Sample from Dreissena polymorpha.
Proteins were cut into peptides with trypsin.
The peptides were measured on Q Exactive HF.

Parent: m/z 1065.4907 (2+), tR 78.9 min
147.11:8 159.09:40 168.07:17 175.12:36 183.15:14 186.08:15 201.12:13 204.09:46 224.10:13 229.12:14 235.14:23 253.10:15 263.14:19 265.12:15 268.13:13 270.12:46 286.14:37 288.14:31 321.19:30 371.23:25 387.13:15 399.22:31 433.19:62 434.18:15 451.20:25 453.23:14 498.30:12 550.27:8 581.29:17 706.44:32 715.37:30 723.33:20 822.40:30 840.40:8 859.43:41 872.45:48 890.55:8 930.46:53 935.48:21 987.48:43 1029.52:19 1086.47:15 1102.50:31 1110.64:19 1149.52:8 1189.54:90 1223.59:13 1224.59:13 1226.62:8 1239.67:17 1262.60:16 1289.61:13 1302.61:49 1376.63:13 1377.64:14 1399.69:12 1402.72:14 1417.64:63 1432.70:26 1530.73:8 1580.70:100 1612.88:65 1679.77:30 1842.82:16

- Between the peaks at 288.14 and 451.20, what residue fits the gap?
  The distance between the peaks is 163.06, which fits the residue mass of tyrosine (Y), 163.06.

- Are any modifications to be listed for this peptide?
  No, none.

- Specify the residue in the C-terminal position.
  Arginine (R)

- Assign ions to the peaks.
  - 175.12: y1 +R
- 453.23: y3 +MF
- 581.29: y4 +Q
- 872.45: y6 +YK
- 987.48: y7 +D
- 1102.50: y8 +D
- 1189.54: y9 +S
- 1302.61: y10 +I
- 1417.64: y11 +D
- 1580.70: y12 +Y
- 1679.77: y13 +V
- 840.40: y13(2+)
- 1842.82: y14 +Y
- 288.14: b2 +WT
- 451.20: b3 +Y
- 550.27: b4 +V
- 270.12: b2-H2O
- 433.19: b3-H2O
- 201.12: int. IS
- 229.12: int. DI
- 235.14: int. YV-CO
- 263.14: int. YV
- 265.12: int. TY
- 159.09: W immonium

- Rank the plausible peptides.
  1. WTYVYDISDDYKQMFR, 99%

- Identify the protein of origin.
  Actin-interacting protein 1 (DPMN_067176, A0A9D4BL51), residues 510 to 525.